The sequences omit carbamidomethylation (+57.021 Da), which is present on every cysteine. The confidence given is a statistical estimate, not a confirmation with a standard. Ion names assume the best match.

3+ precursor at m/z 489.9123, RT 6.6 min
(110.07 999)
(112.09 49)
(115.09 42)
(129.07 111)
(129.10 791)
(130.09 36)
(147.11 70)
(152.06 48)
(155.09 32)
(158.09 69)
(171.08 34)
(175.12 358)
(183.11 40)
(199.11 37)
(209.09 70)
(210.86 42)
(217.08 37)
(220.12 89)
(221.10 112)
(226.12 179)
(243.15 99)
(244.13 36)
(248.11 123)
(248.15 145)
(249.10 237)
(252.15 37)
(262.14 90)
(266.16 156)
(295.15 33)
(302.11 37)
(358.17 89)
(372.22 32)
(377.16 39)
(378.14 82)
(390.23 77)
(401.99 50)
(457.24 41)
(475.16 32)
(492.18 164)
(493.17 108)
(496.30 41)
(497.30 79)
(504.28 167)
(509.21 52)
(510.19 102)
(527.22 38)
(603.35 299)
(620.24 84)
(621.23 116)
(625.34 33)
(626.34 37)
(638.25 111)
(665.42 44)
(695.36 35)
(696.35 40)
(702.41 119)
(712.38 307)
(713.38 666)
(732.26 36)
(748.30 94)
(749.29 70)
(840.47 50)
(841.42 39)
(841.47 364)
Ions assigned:
110.07  Imm-H
129.10  y1-H2O
130.09  y1-NH3
147.11  y1
243.15  int(NK)
244.13  y2-H2O
248.11  b2-H2O
249.10  b2-NH3
262.14  y2
358.17  int(NKD)
372.22  y3-H2O
377.16  b3-H2O
378.14  b3-NH3
390.23  y3
457.24  int(VNKD)
492.18  b4-H2O
493.17  b4-NH3
504.28  y4
510.19  b4
603.35  y5
620.24  b5-H2O
621.23  b5-NH3
638.25  b5
702.41  y6
748.30  b6-H2O
749.29  b6-NH3
Candidate sequences:
#1 QHEDQQVVNKDK (prob. 99%)
PTMs: none; Molecular formula: C60H98N20O23; Theoretical neutral mass: 1466.7114 Da; Explained intensity: 54%; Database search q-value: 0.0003

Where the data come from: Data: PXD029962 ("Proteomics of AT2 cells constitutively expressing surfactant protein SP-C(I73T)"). The sample analysed here came from Mus musculus. Experimental condition: strain: C57BL/6J; material: isolated lung alveolar type 2 cells; genotype: Sftpc I73T knock-in (I73T/CreERT). enzyme=trypsin. Instrument = Q Exactive HF; fragmentation = HCD.